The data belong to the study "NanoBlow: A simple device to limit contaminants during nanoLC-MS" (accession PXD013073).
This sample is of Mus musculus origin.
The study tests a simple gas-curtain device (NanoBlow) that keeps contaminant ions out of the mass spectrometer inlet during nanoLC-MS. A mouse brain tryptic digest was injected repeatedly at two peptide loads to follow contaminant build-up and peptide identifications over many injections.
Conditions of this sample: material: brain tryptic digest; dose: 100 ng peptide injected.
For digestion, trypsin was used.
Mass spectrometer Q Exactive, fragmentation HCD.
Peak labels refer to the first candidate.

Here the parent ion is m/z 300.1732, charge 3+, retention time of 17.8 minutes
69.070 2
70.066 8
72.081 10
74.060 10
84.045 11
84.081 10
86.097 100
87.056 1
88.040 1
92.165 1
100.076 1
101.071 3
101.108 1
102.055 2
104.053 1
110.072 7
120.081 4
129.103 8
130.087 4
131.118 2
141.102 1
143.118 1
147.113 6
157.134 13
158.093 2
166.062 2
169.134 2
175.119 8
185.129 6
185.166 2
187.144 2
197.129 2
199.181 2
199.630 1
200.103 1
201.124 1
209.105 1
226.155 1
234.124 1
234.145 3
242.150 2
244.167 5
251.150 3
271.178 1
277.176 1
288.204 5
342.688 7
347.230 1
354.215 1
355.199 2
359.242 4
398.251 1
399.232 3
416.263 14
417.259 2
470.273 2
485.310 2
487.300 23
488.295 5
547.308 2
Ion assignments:
- y1, 147.113
- y1^2, 74.060
- y2, 234.145
- y3, 347.230
- y5, 547.308
- y6^2, 342.688
- y7^2, 399.232
- y1-H2O, 129.103
- y1-NH3, 130.087
- b2-H2O, 197.129
- a2, 187.144
- LS internal, 201.124
- HA internal, 209.105
- IH internal, 251.150
- immonium E-H2O, 84.045
- immonium K-NH3, 84.081
- immonium L/I, 86.097
- immonium K, 101.108
- immonium E, 102.055
- immonium H, 110.072
Matches:
1) TIHAELSK: firm, 99%
PTMs: none
Calculated mass: 897.4920 Da
Mass error: +6.4 ppm
Explained intensity: 55%
Cleavages seen: 6 of 7
Protein match: Peptidyl-prolyl cis-trans isomerase FKBP8 (Fkbp8, O35465)
Residues: 331-338
Organism: Mus musculus